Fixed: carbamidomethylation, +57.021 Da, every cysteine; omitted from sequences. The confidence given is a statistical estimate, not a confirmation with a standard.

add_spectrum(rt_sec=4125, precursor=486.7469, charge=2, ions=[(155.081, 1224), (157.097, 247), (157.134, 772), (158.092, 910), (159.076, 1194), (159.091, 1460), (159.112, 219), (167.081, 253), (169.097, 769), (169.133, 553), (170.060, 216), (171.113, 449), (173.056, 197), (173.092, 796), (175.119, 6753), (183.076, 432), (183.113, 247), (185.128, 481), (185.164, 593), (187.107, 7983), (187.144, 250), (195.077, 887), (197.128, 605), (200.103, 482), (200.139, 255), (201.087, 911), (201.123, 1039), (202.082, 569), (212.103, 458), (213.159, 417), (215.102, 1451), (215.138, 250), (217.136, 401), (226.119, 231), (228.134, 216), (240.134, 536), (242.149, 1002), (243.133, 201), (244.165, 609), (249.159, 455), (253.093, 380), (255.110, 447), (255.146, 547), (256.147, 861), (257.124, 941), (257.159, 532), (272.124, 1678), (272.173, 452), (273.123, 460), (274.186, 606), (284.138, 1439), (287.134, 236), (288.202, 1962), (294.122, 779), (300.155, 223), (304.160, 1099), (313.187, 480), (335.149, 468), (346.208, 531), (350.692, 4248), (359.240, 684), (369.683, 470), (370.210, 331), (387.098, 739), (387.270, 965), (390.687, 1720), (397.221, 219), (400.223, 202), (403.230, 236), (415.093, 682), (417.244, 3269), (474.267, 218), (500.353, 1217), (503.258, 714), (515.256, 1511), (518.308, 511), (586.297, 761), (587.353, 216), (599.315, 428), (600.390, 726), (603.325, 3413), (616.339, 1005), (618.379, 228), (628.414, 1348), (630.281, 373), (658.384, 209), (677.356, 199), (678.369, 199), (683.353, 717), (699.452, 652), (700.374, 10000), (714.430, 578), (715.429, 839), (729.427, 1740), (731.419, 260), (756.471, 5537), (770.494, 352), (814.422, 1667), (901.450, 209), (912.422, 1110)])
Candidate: ASNPWLER
Match confidence: 0.99
Formula: C43H65N13O13
Calculated monoisotopic mass: 971.4825 Da
Matched intensity: 36%
Backbone bonds with an ion: 7 of 7
Protein match: peptidoglycan lytic exotransglycosylase (SPO3885, Q5LLN7)
Taxon: Ruegeria pomeroyi
Precursor neutral mass: 971.479 Da
Interpreted peaks:
700.374: y5
175.119: y1
350.692: y5(2+)
603.325: y4
417.244: y3
814.422: y6
159.091: Imm-W
159.076: b2
304.160: y2
158.092: y1-17
586.297: y4-17
683.353: y5-17
255.110: b3-18
287.134: y2-17
397.221: internal PWL
901.450: y7
400.223: y3-17

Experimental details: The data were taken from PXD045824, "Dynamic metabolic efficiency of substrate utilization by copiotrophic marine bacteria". Organisms in this study: Alteromonas macleodii and Ruegeria pomeroyi DSS-3. Sample conditions: strain: DSS-3; material: cells; medium: acetate. Peptides were generated by digestion with trypsin. What were the spectra measured on? Orbitrap Fusion.